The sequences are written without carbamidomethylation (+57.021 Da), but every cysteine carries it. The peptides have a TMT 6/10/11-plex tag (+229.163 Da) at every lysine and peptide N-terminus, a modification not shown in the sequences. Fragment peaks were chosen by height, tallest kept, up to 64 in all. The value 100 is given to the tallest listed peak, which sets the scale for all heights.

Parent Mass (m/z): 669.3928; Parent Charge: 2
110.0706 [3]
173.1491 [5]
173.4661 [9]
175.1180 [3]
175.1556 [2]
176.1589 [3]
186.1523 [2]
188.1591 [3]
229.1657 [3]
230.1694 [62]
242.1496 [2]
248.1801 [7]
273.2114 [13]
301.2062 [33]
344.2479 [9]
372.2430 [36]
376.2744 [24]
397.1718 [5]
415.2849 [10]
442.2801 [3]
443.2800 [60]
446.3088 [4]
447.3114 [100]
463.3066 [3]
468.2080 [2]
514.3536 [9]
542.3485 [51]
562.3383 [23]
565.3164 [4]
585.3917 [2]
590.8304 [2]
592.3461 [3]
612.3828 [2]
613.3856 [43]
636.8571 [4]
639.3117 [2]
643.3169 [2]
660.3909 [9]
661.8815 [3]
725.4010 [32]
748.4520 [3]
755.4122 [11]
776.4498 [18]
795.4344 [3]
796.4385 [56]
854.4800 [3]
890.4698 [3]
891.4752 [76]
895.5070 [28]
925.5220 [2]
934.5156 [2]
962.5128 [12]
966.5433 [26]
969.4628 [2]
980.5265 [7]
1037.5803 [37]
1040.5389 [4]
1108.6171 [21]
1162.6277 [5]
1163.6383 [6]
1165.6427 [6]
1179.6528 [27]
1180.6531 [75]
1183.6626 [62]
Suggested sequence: AAAVAYDAK (99%)
Cleavages seen: 8 of 8
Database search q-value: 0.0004
Protein's organism: Chaetomium thermophilum
Observed mass: 1336.771 Da
Residues the ladder does not order: none
Marked peaks:
* 376.2744 = y_1
* 447.3114 = y_2
* 562.3383 = y_3
* 725.4010 = y_4
* 796.4385 = y_5
* 895.5070 = y_6
* 966.5433 = y_7
* 1037.5803 = y_8
* 301.2062 = b_1
* 372.2430 = b_2
* 443.2800 = b_3
* 542.3485 = b_4
* 613.3856 = b_5
* 776.4498 = b_6
* 891.4752 = b_7
* 962.5128 = b_8
* 273.2114 = a_1
* 344.2479 = a_2
* 415.2849 = a_3
* 514.3536 = a_4
* 585.3917 = a_5
* 748.4520 = a_6
* 934.5156 = a_8
* 660.3909 = parent-H2O²⁺
* 242.1496 = int. AAV
* 230.1694 = whole tag

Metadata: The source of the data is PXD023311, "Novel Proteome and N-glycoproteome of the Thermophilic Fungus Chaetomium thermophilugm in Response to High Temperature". Sample origin: Thermochaetoides thermophila. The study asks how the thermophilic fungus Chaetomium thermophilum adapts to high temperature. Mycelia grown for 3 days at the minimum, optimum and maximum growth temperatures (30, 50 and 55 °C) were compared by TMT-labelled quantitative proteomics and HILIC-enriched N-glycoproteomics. Conditions of this sample: strain: CGMCC 3.17990; material: mycelium; medium: CCM medium; time: 3 days growth; temperature: 30, 50 and 55 °C mixed in one TMT set; fraction: 2. Protease for the digest: trypsin. Measured on Q Exactive Plus (HCD).